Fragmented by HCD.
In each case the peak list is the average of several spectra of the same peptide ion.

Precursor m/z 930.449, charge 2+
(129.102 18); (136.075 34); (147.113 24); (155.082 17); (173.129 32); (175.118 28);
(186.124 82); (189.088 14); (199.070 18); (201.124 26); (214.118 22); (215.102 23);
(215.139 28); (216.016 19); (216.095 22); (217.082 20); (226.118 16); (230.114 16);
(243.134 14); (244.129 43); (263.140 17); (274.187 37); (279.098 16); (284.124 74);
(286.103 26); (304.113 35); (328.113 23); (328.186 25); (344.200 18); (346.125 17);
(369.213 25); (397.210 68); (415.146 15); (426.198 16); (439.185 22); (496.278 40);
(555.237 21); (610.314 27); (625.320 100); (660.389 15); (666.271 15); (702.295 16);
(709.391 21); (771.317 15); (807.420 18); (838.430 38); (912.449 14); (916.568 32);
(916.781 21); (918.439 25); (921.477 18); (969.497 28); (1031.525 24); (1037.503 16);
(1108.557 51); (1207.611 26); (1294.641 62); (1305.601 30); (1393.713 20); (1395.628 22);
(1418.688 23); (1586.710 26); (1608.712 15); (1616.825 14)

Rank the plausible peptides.
TSDYVSVADFDGETILK
Match probability: 99%

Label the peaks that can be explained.
129.102 → y1-H2O
136.075 → Imm-Y
147.113 → y1
189.088 → b2
286.103 → b3-H2O
304.113 → b3
660.389 → y6
1037.503 → y9
1108.557 → y10
1207.611 → y11
1294.641 → y12
1393.713 → y13

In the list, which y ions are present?
y1, y6, y9, y10, y11, y12 and y13.

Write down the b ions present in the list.
b2 and b3.